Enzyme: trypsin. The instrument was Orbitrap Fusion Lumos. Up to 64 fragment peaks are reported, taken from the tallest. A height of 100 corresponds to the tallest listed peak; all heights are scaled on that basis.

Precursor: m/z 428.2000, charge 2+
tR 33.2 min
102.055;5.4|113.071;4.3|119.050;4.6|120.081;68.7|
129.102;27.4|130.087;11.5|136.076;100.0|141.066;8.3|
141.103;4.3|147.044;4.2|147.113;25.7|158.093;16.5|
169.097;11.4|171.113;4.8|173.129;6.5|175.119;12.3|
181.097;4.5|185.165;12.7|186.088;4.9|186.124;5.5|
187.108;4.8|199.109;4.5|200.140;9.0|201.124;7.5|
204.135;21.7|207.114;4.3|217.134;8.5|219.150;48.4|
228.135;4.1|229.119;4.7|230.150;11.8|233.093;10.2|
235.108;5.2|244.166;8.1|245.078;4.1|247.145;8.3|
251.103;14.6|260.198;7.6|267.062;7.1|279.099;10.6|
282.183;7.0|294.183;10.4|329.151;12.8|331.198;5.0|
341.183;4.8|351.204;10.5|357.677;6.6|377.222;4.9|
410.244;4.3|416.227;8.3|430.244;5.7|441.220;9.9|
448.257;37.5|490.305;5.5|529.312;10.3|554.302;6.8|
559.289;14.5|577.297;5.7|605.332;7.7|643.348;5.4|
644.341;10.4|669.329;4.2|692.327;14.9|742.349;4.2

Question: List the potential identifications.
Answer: {"YDEPFGK": 0.99}

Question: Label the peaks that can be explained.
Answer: y1 = 147.113, y2 = 204.135, y3 = 351.204, y4 = 448.257, y5 = 577.297, y6 = 692.327, b2 = 279.099, y1-H2O = 129.102, y1-NH3 = 130.087, y2-H2O = 186.124, y2-NH3 = 187.108, y4-H2O = 430.244, y5-H2O = 559.289, a2 = 251.103, int(DE) = 245.078, imm E = 102.055, imm F = 120.081, imm Y = 136.076

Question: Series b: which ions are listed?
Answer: b2.

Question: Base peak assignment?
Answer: The peak at m/z 136.076 belongs to imm Y, i.e. the immonium ion of tyrosine.

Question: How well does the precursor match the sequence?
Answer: Referenced to the computed m/z of 428.1978, the error is +5.2 ppm.

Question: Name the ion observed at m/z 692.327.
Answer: The peak at m/z 692.327 is the ion y6, which here means the last 6 residues (DEPFGK), charge 1+.